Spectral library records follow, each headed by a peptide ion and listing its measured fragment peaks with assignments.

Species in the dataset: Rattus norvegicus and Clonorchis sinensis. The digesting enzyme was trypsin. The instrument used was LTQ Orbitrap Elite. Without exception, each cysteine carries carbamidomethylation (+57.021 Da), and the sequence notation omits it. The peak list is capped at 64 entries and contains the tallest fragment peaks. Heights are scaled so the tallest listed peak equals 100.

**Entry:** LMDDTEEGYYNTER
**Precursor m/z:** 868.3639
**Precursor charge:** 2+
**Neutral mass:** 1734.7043
m/z	Intensität	Zuordnung
104.0527	11	imm(M)
110.0712	7
112.0867	4	imm(R-NH3)
124.1121	6
129.1025	6
136.0757	24	imm(Y)
158.0923	7	y1-NH3
159.0917	4
169.1334	100
175.1188	48	y1
189.0871	3	internal DT-CO
193.0968	3
199.0709	6	internal DT-H2O
203.0662	4	internal DD-CO
203.1026	7	internal TE-CO
213.0871	7	internal TE-H2O
216.0975	6	internal NT
217.0827	7	internal DT
217.1368	72	a2
219.0798	5	internal MD-CO
231.0613	10	internal DD
231.0972	12	internal TE
241.0819	4	internal EE-H2O
245.1318	11	b2
247.0745	10	internal MD
249.1590	4
259.0911	3	internal EE
269.1245	4
272.1718	12
278.1134	7	internal YN
287.1341	5	y2-NH3
296.0884	4
299.1378	4	internal YY-CO
301.1588	3
304.1612	8	y2
314.0983	18	internal DDT-H2O
314.1708	3
327.1333	4	internal YY
328.1121	5
332.1072	10	internal DDT
350.1368	3	internal EGY
360.1633	5
362.1014	13	internal MDD
370.1711	3
388.1816	5	y3-NH3
405.2098	8	y3
443.1404	5
444.2129	6
444.4684	9
444.5573	6
476.2264	4
485.1976	3
502.2246	7	y4-NH3
519.2527	10	y4
665.2929	3	y5-NH3
682.3154	14	y5
845.3784	6	y6
902.3989	31	y7
1013.4328	4	y8-H2O
1031.4430	20	y8
1160.4829	12	y9
1261.5309	11	y10
1376.5648	6	y11
1491.5826	8	y12
END
Posterior probability: 0.99

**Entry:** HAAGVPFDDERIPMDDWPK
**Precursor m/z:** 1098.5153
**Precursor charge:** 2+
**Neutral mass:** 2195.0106
m/z	Intensität	Zuordnung
110.0719	100	imm(H)
129.1031	35	y1-H2O
130.0662	5
130.0872	6	y1-NH3
136.0878	7
138.0668	5
147.1136	14	y1
159.0926	13	imm(W)
164.0826	6
164.1194	4
166.0621	5
181.1096	50	a2
199.1087	5
200.1037	5	internal AAG
207.0895	5
209.1051	71	b2
224.1155	12
226.1201	11
226.1556	5	y2-H2O
235.0842	44
243.1485	5
244.0939	7
244.1674	28	y2
248.1622	12
251.1519	4
252.1108	95
262.1317	24	b3-H2O
263.1539	4
274.1240	4
280.1424	10	b3
316.1317	6
327.2054	4
337.1643	35	b4
342.0965	5
345.1604	7
345.2154	23
347.1859	6
348.1683	9
350.1865	5
359.1222	10
360.1577	4	internal PFD
365.1954	38
408.2381	29	a5
419.2050	5
436.2330	29	b5
459.1570	8	internal PMDD
472.2052	5
473.3107	5
475.1866	4	internal PFDD
596.2663	6
617.2411	4
742.3615	4
743.2999	9
760.3355	7	internal PFDDER
857.3887	13
888.3959	6	y7
972.4122	6
1216.5420	9
1286.6277	6	y10
1331.5720	14
1558.7046	5
1629.7510	4
1760.8210	9	y14
1766.7819	5	b16
END
Posterior probability: 0.99